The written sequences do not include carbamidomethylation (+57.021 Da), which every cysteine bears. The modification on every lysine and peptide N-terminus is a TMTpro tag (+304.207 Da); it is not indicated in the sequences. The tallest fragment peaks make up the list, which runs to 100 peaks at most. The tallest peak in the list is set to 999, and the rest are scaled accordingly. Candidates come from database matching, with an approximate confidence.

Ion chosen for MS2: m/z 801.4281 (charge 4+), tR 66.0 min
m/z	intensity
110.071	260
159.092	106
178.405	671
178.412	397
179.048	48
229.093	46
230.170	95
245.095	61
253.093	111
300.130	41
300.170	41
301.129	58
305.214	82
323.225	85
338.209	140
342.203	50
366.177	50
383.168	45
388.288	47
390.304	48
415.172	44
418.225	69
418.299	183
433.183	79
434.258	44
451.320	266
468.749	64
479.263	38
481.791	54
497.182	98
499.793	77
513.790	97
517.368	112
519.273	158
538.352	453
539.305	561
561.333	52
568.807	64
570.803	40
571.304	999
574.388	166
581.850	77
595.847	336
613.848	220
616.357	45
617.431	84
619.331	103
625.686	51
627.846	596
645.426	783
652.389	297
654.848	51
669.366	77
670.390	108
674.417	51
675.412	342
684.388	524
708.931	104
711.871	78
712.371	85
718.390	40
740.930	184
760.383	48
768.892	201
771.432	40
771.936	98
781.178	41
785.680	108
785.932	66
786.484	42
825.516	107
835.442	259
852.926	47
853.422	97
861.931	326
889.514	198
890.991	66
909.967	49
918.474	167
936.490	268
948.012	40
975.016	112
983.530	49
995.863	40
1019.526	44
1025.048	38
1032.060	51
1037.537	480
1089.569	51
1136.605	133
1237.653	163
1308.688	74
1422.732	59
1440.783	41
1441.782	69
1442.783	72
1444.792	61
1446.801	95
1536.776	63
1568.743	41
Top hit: IVGAPM(ox)HDLLLWNNATVTTCHSK
How sure: 99%
Calculated monoisotopic mass: 3201.6924 Da; Error: -2.8 ppm; Share of listed intensity explained: 67%; Bond coverage: 21 of 22; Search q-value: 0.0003; Protein's organism: Homo sapiens; Stretches of unproven order: P5-M6
Annotated peaks:
y1 451.32
y2 538.35
y3 675.41
y3(2+) 338.21
y4 835.44
y4(2+) 418.23
y5 936.49
y5(2+) 468.75
y6 1037.54
y6(2+) 519.27
y7 1136.61
y7(2+) 568.81
y8 1237.65
y8(2+) 619.33
y9 1308.69
y9(2+) 654.85
y10 1422.73
y10(2+) 711.87
y11 1536.78
y11(2+) 768.89
y12(2+) 861.93
y13(2+) 918.47
y14(2+) 975.02
b1 418.30
b2 517.37
b3 574.39
b4 645.43
b6 889.51
b7(2+) 513.79
b8(2+) 571.30
b9(2+) 627.85
b10(2+) 684.39
b11(2+) 740.93
b13(2+) 890.99
b14(2+) 948.01
b15(2+) 983.53
y6-H2O 1019.53
y11-NH3(2+) 760.38
y12-H2O(2+) 852.93
y13-NH3(2+) 909.97
b6-CH4SO 825.52
b16-H2O(2+) 1025.05
a1 390.30
a4 617.43
int(NN) 229.09
int(PM(ox)) 245.10
int(HD) 253.09
int(NNA) 300.13
int(LW) 300.17
int(WN) 301.13
int(DLL) 342.20
int(HDL) 366.18
int(WNN) 415.17
int(HDLL) 479.26
int(PM(ox)HD) 497.18
imm. H 110.07
imm. W 159.09
intact tag 305.21
y10(2+) M+1 712.37

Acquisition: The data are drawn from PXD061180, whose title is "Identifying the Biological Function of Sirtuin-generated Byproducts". The specimen is from Homo sapiens. Conditions of this sample: strain: HCT116; material: cell lysate; extract: soluble fraction after 48-58 °C heat gradient; multiplexed treatments: water control, O-acetyl-ADP-ribose, ADP-ribose, nicotinamide, NAD, AMP (1 mM each). Proteolytic enzyme: trypsin. Mass spectrometer: Orbitrap Fusion Lumos. Fragmentation method: HCD.